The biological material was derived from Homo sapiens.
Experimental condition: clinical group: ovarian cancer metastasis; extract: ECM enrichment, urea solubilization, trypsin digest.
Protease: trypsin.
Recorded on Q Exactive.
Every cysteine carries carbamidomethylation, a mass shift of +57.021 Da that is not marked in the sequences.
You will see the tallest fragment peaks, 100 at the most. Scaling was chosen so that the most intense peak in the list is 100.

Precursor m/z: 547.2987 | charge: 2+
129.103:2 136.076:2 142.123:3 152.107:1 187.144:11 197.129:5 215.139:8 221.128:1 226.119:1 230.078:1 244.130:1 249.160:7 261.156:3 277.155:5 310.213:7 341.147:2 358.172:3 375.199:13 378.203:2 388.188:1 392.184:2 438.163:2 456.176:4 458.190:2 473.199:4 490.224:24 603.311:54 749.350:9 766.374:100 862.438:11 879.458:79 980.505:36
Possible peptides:
1. LTLYLDNNK: almost certain, 99%
Modified residues: none | Error: +1.2 ppm | Intensity explained: 96% | Bonds covered: 7 of 8 | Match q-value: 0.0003 | Protein: Lumican (LUM, P51884) | Protein positions: 208-216 | Termini: one end was not made by the enzyme | Residues whose order the peaks leave open: N8-K9
Ions assigned: 129.103 = y1-H2O; 136.076 = immonium Y; 187.144 = a2; 197.129 = b2-H2O; 215.139 = b2; 230.078 = internal DN; 244.130 = y2-NH3; 249.160 = internal LY-CO; 261.156 = y2; 277.155 = internal LY; 310.213 = b3-H2O; 358.172 = y3-NH3; 375.199 = y3; 378.203 = internal TLY; 392.184 = internal YLD; 473.199 = y4-NH3; 490.224 = y4; 603.311 = y5; 749.350 = y6-NH3; 766.374 = y6; 862.438 = y7-NH3; 879.458 = y7; 980.505 = y8